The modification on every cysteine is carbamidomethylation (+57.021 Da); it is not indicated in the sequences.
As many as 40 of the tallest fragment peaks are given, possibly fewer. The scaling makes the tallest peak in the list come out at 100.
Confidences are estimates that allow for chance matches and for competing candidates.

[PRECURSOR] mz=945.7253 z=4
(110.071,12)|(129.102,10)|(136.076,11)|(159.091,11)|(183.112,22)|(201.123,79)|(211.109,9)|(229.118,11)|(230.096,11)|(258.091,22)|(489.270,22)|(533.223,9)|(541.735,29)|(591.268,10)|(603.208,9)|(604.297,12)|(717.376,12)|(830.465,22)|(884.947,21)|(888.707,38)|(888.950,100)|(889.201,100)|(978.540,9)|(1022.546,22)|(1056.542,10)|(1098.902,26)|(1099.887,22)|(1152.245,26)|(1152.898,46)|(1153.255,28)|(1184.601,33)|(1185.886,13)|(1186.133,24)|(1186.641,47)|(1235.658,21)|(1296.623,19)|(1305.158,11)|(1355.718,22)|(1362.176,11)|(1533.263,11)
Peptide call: EVPCETDQLTHVYTFILRPDATYSILIDNVEK, probable, 90%
Modifications: only the fixed ones; Precursor error: -1.1 ppm; Protein: Calreticulin (A0A3Q7ENN1); Position in protein: 168-199; Species: Solanum lycopersicum; Observed mass: 3778.872 Da
Fragment ions:
y4 489.270
y5 604.297
y6 717.376
y7 830.465
y20^2+ 1186.133
y21^2+ 1235.658
y28^3+ 1098.902
y29^3+ 1152.245
y30^3+ 1184.601
b2 229.118
y1-H2O 129.102
b2-H2O 211.109
a2 201.123
int(PCETD) 603.208
imm H 110.071
imm Y 136.076
y20^2+ 13C 1186.641

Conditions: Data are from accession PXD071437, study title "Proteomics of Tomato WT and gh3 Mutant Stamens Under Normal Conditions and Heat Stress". The material is from Solanum lycopersicum. Sample conditions: strain: Micro-Tom; material: stamens from 10 mm floral buds. Digested with trypsin. Acquisition was done on Q Exactive.